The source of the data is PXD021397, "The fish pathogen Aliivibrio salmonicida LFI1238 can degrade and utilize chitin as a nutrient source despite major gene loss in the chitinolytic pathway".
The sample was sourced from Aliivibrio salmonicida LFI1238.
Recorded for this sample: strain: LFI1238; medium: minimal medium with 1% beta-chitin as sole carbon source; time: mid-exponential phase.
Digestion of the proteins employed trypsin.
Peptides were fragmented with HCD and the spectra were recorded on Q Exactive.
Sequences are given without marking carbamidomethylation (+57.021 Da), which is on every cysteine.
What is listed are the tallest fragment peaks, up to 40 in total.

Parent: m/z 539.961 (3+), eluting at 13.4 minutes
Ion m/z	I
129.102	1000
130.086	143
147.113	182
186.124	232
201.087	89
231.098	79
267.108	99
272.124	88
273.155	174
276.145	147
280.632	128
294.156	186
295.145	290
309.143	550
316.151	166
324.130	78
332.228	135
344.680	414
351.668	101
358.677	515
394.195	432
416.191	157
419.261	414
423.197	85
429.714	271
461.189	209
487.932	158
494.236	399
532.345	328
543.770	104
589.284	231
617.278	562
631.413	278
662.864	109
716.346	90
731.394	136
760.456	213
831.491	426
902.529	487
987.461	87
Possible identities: {"GVHEGHVAAEVISGKK": "99%"}
Calculated monoisotopic mass: 1616.8635 Da
Share of listed intensity explained: 87%
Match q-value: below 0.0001
Protein's organism: Aliivibrio salmonicida
Stretches of unproven order: G1-V2, G5-H6, G14-K15
Explained peaks: 129.102 [a2], 130.086 [y1-17], 147.113 [y1], 186.124 [internal-GK], 201.087 [internal-AE], 267.108 [internal-HE], 272.124 [internal-AAE], 273.155 [internal-SGK], 276.145 [b3-18], 294.156 [b3], 309.143 [b6^2], 324.130 [internal-HEG], 332.228 [y3], 358.677 [b7^2], 394.195 [b8^2], 419.261 [y4], 423.197 [b4], 429.714 [b9^2], 461.189 [internal-HEGH], 487.932 [y14^3], 494.236 [b10^2], 532.345 [y5], 543.770 [b11^2], 589.284 [a6], 617.278 [b6], 631.413 [y6], 662.864 [y13^2], 716.346 [b7], 731.394 [y14^2], 760.456 [y7], 831.491 [y8], 902.529 [y9], 987.461 [b10]